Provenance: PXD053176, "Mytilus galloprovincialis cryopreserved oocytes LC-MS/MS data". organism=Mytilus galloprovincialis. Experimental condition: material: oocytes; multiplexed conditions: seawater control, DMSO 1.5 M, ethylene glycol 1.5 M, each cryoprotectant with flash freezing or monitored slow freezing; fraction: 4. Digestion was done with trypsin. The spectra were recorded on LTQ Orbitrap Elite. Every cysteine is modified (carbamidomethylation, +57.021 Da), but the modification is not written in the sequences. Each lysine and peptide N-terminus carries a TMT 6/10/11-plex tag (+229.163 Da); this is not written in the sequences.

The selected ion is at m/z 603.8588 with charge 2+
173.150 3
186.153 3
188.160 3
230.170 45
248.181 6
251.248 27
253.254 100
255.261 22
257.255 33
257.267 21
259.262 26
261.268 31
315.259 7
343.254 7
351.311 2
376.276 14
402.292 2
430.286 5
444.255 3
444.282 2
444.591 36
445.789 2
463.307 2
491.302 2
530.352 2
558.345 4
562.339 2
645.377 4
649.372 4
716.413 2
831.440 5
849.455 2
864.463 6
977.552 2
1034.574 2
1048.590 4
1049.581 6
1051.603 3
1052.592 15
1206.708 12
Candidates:
* LSQSADK - probable
Error: +0.7 ppm; From protein: Isoleucine--tRNA ligase, cytoplasmic (MGAL_10B019699, A0A8B6DZ60); Measured neutral mass: 1205.703 Da; Residues the ladder does not order: none
Assignments:
173.150 3 unassigned
186.153 3 unassigned
188.160 3 unassigned
230.170 45 cleaved tag
248.181 6 unassigned
251.248 27 unassigned
253.254 100 unassigned
255.261 22 unassigned
257.255 33 unassigned
257.267 21 unassigned
259.262 26 unassigned
261.268 31 unassigned
315.259 7 a1
343.254 7 b1
351.311 2 unassigned
376.276 14 y1
402.292 2 a2
430.286 5 b2
444.255 3 unassigned
444.282 2 unassigned
444.591 36 unassigned
445.789 2 unassigned
463.307 2 unassigned
491.302 2 y2
530.352 2 a3
558.345 4 b3
562.339 2 y3
645.377 4 b4
649.372 4 y4
716.413 2 b5
831.440 5 b6
849.455 2 unassigned
864.463 6 y6
977.552 2 unassigned
1034.574 2 unassigned
1048.590 4 unassigned
1049.581 6 unassigned
1051.603 3 unassigned
1052.592 15 unassigned
1206.708 12 precursor